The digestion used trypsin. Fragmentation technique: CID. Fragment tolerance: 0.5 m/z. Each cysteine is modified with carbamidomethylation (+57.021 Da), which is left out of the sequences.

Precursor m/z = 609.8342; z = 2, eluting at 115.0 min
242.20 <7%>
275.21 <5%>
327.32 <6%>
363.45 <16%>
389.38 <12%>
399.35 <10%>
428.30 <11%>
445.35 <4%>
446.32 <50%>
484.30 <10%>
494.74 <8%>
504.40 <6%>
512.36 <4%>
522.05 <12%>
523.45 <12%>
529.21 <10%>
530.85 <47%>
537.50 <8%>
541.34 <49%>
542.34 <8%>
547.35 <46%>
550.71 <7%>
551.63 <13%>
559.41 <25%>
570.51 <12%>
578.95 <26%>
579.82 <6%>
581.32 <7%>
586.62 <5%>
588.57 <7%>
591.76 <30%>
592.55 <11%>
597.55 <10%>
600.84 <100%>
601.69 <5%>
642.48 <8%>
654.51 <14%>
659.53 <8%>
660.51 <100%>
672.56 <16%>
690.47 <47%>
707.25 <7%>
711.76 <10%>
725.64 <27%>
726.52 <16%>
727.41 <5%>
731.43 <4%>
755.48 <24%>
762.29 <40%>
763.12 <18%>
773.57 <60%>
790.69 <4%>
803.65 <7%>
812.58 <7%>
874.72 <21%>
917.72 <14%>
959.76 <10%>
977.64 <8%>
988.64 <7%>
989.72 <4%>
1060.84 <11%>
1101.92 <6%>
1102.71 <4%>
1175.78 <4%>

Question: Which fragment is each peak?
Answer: 242.20 -> y2 +SK[Label:13C(6)15N(2)] | 389.38 -> y3 +F | 547.35 -> y5 +TG | 660.51 -> y6 +L | 773.57 -> y7 +I | 874.72 -> y8 +T | 1060.84 -> y9 +W | 530.85 -> y9++ | 559.41 -> b5 | 672.56 -> b6 +L | 977.64 -> b9 +TGF | 642.48 -> y6-H2O | 522.05 -> y9-H2O++ | 327.32 -> b3-H2O | 428.30 -> b4-H2O | 541.34 -> b5-H2O | 654.51 -> b6-H2O | 755.48 -> b7-H2O | 812.58 -> b8-H2O | 446.32 -> y4 or b4 | 600.84 -> precursor-H2O++ | 542.34 -> b5-H2O iso1

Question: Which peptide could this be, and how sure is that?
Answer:
#1 GTWTILTGFSK[Label:13C(6)15N(2)] (99%)